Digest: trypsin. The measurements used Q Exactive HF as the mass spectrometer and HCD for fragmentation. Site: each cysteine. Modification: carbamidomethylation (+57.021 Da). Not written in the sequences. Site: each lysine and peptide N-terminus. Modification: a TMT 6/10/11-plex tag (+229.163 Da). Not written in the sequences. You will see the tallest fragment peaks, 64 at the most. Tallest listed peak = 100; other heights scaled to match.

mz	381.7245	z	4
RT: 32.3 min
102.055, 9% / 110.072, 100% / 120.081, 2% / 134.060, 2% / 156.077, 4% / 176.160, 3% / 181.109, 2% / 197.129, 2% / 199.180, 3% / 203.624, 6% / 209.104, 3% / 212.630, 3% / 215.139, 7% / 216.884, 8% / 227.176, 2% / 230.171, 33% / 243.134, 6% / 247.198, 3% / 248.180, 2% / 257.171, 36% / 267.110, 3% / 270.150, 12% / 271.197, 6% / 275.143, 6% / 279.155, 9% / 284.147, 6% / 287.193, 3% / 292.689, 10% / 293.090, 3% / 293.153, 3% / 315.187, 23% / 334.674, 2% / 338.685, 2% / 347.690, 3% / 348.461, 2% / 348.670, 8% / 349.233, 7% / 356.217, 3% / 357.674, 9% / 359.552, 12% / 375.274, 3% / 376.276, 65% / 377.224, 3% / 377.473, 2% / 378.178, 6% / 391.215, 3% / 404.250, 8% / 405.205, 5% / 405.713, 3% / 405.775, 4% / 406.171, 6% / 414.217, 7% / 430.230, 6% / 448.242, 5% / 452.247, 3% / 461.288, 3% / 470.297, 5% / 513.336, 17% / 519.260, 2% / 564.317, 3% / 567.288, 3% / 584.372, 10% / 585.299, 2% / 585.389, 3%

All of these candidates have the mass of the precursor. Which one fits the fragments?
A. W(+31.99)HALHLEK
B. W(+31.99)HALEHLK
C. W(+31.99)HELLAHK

C, peptide W(+31.99)HELLAHK. In terms of matched b and y ions, the counts are 6 for A, 6 for B and 14 for C.

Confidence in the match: 0.90
Peak annotations: immonium H (110.072), y1 (376.276), y2^2 (257.171), cleaved tag (230.171), y2 (513.336), y7^3 (359.552), y3 (584.372), y3^2 (292.689), immonium E (102.055), b3^2 (357.674), b3-H2O^2 (348.670), int(EL-CO) (215.139), b4^2 (414.217), y4^2 (349.233), b2-H2O^2 (284.147), int(EL) (243.134), b1 (448.242), y6^2 (470.297), y5^2 (405.775), int(AH) (209.104), b2^2 (293.153), precursor-H2O^4 (377.224), int(LL-CO) (199.180), b2-H2O (567.288), y6-H2O^2 (461.288), int(HE) (267.110), int(ELL) (356.217), precursor-H2O^4 13C (377.473), int(LL) (227.176), b2 (585.299), int(AH-CO) (181.109)